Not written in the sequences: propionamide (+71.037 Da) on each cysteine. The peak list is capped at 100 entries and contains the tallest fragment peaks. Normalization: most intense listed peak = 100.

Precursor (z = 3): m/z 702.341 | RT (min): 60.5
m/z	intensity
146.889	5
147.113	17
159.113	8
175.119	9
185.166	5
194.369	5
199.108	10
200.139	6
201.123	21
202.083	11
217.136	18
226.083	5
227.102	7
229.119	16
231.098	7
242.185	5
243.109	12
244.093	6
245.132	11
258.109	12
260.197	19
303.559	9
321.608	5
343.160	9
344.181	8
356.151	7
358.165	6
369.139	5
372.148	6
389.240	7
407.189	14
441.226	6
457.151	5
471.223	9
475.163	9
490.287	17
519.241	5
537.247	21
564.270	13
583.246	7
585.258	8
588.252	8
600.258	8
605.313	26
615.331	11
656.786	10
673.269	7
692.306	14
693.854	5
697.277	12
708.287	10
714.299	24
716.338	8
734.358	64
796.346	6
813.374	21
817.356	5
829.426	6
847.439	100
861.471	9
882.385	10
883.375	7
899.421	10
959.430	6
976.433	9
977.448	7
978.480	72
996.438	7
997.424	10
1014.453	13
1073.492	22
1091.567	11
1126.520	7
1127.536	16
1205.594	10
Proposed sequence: VENQENVSNLMIEDTELK - 99%
Bond coverage: 16 of 17; Protein: Adenylyl cyclase-associated protein 1 (CAP1, Q3SYV4); Protein's organism: Bos taurus
Assignments: 147.113 is y1; 201.123 is a2; 202.083 is internal SN; 217.136 is internal LM-CO; 226.083 is internal EN-H2O; 229.119 is b2; 231.098 is internal TE; 242.185 is y2-H2O; 243.109 is internal NQ; 244.093 is internal EN; 245.132 is internal LM; 258.109 is internal QE; 260.197 is y2; 343.160 is b3; 344.181 is internal TEL; 389.240 is y3; 471.223 is b4; 490.287 is y4; 600.258 is b5; 605.313 is y5; 697.277 is b6-NH3; 714.299 is b6; 716.338 is y6-H2O; 734.358 is y6; 796.346 is b7-NH3; 813.374 is b7; 829.426 is y7-H2O; 847.439 is y7; 882.385 is b8-H2O; 883.375 is b8-NH3; 978.480 is y8; 996.438 is b9-H2O; 997.424 is b9-NH3; 1014.453 is b9; 1091.567 is y9; 1127.536 is b10; 1205.594 is y10

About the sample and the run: The sample comes from Bos taurus. The proteins had been digested by trypsin. Source instrument: Q Exactive HF.